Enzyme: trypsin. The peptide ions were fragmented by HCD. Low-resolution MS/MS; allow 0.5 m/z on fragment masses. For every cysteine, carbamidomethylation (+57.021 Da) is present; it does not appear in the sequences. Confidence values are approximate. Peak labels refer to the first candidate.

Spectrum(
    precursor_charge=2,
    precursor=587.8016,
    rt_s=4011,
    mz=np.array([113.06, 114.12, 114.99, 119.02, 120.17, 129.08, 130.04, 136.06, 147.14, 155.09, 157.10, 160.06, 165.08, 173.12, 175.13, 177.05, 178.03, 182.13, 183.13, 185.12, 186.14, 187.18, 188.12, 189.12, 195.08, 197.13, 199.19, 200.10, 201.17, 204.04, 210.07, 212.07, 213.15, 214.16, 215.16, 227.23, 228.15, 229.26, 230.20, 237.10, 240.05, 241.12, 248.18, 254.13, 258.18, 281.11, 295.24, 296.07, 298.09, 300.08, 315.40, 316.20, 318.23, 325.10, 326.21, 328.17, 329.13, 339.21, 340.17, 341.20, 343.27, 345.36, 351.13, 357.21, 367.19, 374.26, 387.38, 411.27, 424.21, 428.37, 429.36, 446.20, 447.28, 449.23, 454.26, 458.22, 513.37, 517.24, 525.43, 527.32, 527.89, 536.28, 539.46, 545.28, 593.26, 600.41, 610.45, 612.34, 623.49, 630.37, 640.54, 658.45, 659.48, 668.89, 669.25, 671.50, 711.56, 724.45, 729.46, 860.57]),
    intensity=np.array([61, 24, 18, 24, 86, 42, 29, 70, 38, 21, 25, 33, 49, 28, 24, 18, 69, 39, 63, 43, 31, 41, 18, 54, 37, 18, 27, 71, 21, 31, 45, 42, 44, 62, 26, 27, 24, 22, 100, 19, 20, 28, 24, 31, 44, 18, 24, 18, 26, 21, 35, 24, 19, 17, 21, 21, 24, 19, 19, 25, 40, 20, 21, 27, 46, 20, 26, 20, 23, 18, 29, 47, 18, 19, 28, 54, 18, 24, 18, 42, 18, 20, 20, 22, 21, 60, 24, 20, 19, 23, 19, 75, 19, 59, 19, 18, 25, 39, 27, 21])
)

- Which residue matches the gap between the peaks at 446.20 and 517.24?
  Difference 71.04, in line with alanine (A) (residue mass 71.04).

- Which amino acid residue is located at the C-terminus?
  Alanine, written A.

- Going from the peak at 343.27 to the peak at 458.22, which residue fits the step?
  The two peaks differ by 114.95; this matches aspartate (D), residue mass 115.03.

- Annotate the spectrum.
  y2+ 189.12, b2-NH3+ 213.15, b2+ 230.20, y3+ 318.23, b3-NH3+ 326.21, b3+ 343.27, y4+ 446.20, y4+ 13C 447.28, b4+ 458.22, y5+ 517.24, b5-H2O+ 527.32, b5+ 545.28, y6-H2O+ 612.34, y6+ 630.37, b6+ 658.45, b6+ 13C 659.48, b7+ 729.46

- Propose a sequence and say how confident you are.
  TQLDSLAQEVA
P(correct): 99%

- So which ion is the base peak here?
  m/z 230.20 represents b2+, namely the first 2 residues (TQ), charge 1+.